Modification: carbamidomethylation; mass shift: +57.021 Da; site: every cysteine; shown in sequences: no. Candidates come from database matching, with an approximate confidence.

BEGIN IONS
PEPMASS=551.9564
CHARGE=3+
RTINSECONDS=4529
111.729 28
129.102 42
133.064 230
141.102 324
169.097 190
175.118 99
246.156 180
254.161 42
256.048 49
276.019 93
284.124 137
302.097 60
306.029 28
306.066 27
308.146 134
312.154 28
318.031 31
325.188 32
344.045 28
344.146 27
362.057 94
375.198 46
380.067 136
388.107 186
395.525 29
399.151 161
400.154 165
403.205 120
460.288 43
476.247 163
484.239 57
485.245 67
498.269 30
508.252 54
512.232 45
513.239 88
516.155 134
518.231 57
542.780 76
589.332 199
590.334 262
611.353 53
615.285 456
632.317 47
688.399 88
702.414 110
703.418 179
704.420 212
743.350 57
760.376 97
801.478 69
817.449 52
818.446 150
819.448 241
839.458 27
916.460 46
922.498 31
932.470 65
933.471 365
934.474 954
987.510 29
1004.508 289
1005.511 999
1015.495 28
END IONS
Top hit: VAAQQLLDTVPDNGGR (0.90)
Chemical formula: C69H116N22O25
Error: -0.5 ppm
Backbone bonds with an ion: 7 of 15
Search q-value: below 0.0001
Organism: Mycobacterium tuberculosis
Measured neutral mass: 1652.847 Da
Stretches of unproven order: V1-Q5, L7-D8, T9-V10, N13-G15
Assigned peaks:
mz,ion
615.285,y6
308.146,y6^2+
403.205,y4
175.118,y1
518.231,y5
611.353,b6
922.498,b9-18
498.269,b5
839.458,b8

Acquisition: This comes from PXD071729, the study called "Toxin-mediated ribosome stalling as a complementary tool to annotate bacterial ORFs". Species sampled: Mycobacterium tuberculosis H37Rv. Proteins were digested with trypsin. Recorded on Orbitrap Eclipse.